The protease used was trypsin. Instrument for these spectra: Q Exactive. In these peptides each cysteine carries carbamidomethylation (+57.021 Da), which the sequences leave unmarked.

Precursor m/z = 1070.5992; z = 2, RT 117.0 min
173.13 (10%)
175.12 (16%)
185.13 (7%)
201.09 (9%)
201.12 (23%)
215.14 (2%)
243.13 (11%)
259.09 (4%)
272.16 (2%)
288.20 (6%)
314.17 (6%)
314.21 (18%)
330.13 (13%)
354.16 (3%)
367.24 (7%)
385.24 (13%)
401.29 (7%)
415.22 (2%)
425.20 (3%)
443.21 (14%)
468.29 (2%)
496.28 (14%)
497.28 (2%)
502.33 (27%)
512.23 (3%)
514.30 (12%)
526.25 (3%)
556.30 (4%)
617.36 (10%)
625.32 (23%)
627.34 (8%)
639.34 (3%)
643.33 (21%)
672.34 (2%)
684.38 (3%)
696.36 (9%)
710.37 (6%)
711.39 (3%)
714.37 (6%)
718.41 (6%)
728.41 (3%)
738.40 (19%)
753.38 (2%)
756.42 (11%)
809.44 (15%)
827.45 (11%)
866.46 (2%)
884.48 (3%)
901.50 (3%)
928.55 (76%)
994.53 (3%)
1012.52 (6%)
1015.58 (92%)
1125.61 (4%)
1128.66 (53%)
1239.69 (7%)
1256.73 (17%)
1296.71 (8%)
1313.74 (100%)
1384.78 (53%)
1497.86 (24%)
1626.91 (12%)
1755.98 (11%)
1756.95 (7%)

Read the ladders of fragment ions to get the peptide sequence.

The precursor at m/z 1070.5992, charge 2+, has a neutral mass of 2139.184 Da.

y series, reading in from the C-terminus, initial value water plus a proton (19.018):
y1 175.12: +156.10 = R
y2 288.20: +113.08 = L/I
y3 401.29: +113.09 = L/I
y4 502.33: +101.04 = T
y5 617.36: +115.03 = D
y6 718.41: +101.05 = T
y8 928.55: +210.14 = possibly L/I + P (order not shown)
y9 1015.58: +87.03 = S
y10 1128.66: +113.08 = L/I
y11 1256.73: +128.07 = Q
y12 1313.74: +57.01 = G
y13 1384.78: +71.04 = A
y14 1497.86: +113.08 = L/I
y15 1626.91: +129.05 = E
Going from the last y ion to the whole peptide (MH+): 513.28 = a gap of unknown composition

We read the b series from the N-terminus, starting from a proton (1.007):
b2 201.12: +200.11 = possibly L/I + S, or T + V (order not shown)
b3 314.21: +113.09 = L/I
b4 385.24: +71.03 = A
b6 643.33: +258.09 = a mass that would fit E + E
b7 756.42: +113.09 = L/I
b8 827.45: +71.03 = A
b10 1012.52: +185.07 = possibly A + N, or G + Q (order not shown)
b11 1125.61: +113.09 = L/I

The complement of y 1626.91 lies 129.05 from b 385.24: E

Sequence with mass gaps: [gap 200.11]LAEELAGQLS[gap 210.14]TDTLLR. I and L are not distinguished.

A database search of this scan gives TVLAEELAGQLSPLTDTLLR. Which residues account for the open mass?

200.11 = TV (calculated 200.116)
210.14 = PL (calculated 210.137)
The whole peptide comes to 2139.179 Da, against 2139.184 measured.

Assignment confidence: confident, 99%
Fragment assignments: 173.13 = a(2); 175.12 = y(1); 185.13 = int. LA; 201.09 = int. AE; 201.12 = b(2); 215.14 = int. LT; 243.13 = int. EL; 259.09 = int. EE; 288.20 = y(2); 314.17 = int. LAE; 314.21 = b(3); 330.13 = int. AEE; 367.24 = b(4)-18; 385.24 = b(4); 401.29 = y(3); 443.21 = int. LAEE; 496.28 = b(5)-18; 502.33 = y(4); 617.36 = y(5); 625.32 = b(6)-18; 643.33 = b(6); 684.38 = y(13)-17^2; 718.41 = y(6); 738.40 = b(7)-18; 756.42 = b(7); 809.44 = b(8)-18; 827.45 = b(8); 866.46 = b(9)-18; 928.55 = y(8); 994.53 = b(10)-18; 1012.52 = b(10); 1015.58 = y(9); 1125.61 = b(11); 1128.66 = y(10); 1239.69 = y(11)-17; 1256.73 = y(11); 1296.71 = y(12)-17; 1313.74 = y(12); 1384.78 = y(13); 1497.86 = y(14); 1626.91 = y(15)